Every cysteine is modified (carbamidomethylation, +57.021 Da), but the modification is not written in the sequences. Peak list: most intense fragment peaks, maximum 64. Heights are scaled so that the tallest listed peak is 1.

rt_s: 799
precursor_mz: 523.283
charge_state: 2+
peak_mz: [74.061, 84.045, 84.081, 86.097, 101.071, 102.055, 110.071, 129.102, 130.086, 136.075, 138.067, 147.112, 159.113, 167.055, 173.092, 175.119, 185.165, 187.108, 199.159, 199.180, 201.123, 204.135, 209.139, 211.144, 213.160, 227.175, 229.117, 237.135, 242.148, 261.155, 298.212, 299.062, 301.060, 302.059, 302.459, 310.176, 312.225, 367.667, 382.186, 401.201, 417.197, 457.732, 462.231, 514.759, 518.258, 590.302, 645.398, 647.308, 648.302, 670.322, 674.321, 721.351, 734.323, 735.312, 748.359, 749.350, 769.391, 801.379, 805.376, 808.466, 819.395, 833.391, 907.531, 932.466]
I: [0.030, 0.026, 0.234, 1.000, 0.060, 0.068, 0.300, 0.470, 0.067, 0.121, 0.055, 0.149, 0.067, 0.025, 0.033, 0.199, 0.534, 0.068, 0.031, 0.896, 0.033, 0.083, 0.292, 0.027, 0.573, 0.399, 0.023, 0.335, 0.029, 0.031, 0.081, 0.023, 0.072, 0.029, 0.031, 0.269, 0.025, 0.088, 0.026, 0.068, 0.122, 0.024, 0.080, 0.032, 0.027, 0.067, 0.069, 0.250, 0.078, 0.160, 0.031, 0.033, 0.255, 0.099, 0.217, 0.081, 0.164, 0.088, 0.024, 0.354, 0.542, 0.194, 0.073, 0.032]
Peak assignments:
147.11  y1 +K
261.16  y2 +N
462.23  y4 +SN
647.31  y7 +GGA
748.36  y8 +T
819.40  y9 +A
932.47  y10 +I
227.18  b2 +II
298.21  b3 +A
129.10  y1-H2O
130.09  y1-NH3
801.38  y9-H2O
401.20  y9-H2O++
457.73  y10-H2O++
199.18  a2
74.06  immonium T
84.08  immonium K-NH3
86.10  immonium L/I
Sequence: IIATGGASNNK
Confidence in the match: very strong, 99%
Mods: none
Elemental formula: C43H76N14O16
Intensity explained: 46%
Bond coverage: 7 of 10
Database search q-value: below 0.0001
Protein match: Xylulose kinase (100120639, A0A7M7HER1)
Species: Nasonia vitripennis
Neutral mass: 1044.551 Da
Order taken from the database: G5-A7, S8-N9

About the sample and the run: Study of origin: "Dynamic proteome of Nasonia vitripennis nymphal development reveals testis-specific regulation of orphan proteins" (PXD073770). The sample comes from Nasonia vitripennis. Tissues crushed in liquid nitrogen, lysed in PBS with 0.1% SDS and protease inhibitors; 15 µg short-run SDS-PAGE, single band in-gel reduced, alkylated, trypsin-digested; label-free nanoLC-MS/MS on Q Exactive HF. For digestion, trypsin was used. MS instrument: Q Exactive HF.